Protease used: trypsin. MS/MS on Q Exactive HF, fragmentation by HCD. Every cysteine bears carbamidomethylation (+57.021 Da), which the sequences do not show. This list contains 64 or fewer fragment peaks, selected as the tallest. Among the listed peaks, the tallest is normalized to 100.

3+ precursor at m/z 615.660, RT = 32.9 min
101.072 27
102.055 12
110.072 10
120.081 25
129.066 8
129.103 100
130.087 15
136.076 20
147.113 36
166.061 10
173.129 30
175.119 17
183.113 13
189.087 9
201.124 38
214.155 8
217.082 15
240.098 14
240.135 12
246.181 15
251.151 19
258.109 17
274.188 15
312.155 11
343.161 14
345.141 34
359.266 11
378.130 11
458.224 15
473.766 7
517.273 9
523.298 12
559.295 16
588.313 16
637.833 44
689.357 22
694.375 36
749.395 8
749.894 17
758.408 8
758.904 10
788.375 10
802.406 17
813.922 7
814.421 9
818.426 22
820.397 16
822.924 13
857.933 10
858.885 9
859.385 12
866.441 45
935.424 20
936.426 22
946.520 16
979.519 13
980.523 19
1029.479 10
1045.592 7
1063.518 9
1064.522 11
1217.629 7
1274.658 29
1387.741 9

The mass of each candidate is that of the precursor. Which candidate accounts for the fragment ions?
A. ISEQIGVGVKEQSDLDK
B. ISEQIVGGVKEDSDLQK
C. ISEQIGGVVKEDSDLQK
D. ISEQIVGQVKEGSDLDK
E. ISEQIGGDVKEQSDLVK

The answer is E, ISEQIGGDVKEQSDLVK. Ion types: b and y; matched: 11 for A, 10 for B, 11 for C, 10 for D and 18 for E.

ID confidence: near certain, 99%
Labelled peaks:
imm Q 101.072
imm E 102.055
y1-H2O 129.103
y1-NH3 130.087
y1 147.113
a2 173.129
b2-H2O 183.113
int(SE-CO) 189.087
b2 201.124
int(SE) 217.082
int(EQ-H2O) 240.098
y2 246.181
int(EQ) 258.109
b3-H2O 312.155
int(IGGD) 343.161
int(SEQ) 345.141
y3 359.266
b4 458.224
y8^2 473.766
y9^2 523.298
y12^2 637.833
y13^2 694.375
y14-H2O^2 749.395
y14-NH3^2 749.894
y14^2 758.408
y14^2 13C 758.904
y15-H2O^2 813.922
y15-NH3^2 814.421
y7 818.426
y15^2 822.924
y16-NH3^2 857.933
y16^2 866.441
y8 946.520
y9 1045.592
y11 1217.629
y12 1274.658
y13 1387.741